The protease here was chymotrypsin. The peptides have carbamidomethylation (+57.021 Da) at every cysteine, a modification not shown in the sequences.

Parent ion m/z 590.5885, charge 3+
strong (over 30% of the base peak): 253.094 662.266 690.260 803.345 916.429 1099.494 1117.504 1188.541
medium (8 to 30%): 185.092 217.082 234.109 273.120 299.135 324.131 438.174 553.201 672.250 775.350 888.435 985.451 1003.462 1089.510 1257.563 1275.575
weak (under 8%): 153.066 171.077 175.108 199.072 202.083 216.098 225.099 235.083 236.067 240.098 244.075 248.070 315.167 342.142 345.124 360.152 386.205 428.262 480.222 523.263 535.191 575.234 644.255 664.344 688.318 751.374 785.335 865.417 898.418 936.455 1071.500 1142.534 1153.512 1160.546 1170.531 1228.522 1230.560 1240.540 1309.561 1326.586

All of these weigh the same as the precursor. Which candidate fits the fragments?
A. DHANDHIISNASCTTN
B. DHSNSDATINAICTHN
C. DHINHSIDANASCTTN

Answer: A
Matched b and y fragment ions: 12 for A, 1 for B and 7 for C.

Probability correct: 0.99
Interpreted peaks: 202.083 -> int(SN), 216.098 -> y2-H2O, 217.082 -> y2-NH3, 225.099 -> a2, 234.109 -> y2, 235.083 -> b2-H2O, 248.070 -> int(SC), 253.094 -> b2, 273.120 -> int(SNA), 315.167 -> int(ISN), 324.131 -> b3, 360.152 -> int(SNAS), 386.205 -> int(ISNA), 438.174 -> b4, 480.222 -> int(NDHI), 535.191 -> b5-H2O, 553.201 -> b5, 662.266 -> a6, 672.250 -> b6-H2O, 690.260 -> b6, 775.350 -> a7, 785.335 -> b7-H2O, 803.345 -> b7, 888.435 -> a8, 898.418 -> b8-H2O, 916.429 -> b8, 985.451 -> b9-H2O, 1003.462 -> b9, 1089.510 -> a10, 1099.494 -> b10-H2O, 1117.504 -> b10, 1160.546 -> a11, 1170.531 -> b11-H2O, 1188.541 -> b11, 1257.563 -> b12-H2O, 1275.575 -> b12